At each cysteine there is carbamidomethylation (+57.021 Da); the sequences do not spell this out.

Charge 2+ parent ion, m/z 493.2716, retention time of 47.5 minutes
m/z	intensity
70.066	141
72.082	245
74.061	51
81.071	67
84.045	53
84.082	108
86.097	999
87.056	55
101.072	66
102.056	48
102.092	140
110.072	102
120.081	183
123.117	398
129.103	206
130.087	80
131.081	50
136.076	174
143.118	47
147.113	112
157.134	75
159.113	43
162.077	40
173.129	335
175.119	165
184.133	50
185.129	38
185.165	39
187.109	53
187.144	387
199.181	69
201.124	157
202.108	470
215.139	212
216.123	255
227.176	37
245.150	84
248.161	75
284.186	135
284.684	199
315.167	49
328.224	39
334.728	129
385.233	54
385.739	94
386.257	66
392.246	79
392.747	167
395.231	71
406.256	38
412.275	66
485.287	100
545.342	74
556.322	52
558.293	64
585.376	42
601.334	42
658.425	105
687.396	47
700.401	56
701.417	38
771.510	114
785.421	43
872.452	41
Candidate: LSNIYFTK
Conf.: 99%
Mods: none
Formula: C47H72N10O13
Intensity explained: 35%
From protein: Uncharacterized protein (Esi_0003_0072, D7FVW4)
Species: Ectocarpus siliculosus
Observed mass: 984.529 Da
Peak annotations: imm(T) (74.06), imm(K-NH3) (84.08), imm(L/I) (86.10), imm(N) (87.06), imm(F) (120.08), y1-H2O (129.10), y1-NH3 (130.09), imm(Y) (136.08), y1 (147.11), a2 (173.13), b2 (201.12), y2 (248.16), b3 (315.17), y3 (395.23), y4 (558.29), y6 (785.42), y7 (872.45)

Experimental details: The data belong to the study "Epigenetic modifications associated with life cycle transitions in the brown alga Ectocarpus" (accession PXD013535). The specimen is from Ectocarpus siliculosus. Experimental condition: strain: Ec32; material: histones from isolated nuclei; extract: acid-extracted histones, SDS-PAGE gel band, protease digest. The enzyme used for digestion was trypsin. Spectra were acquired by HCD fragmentation; the instrument was Q Exactive HF-X.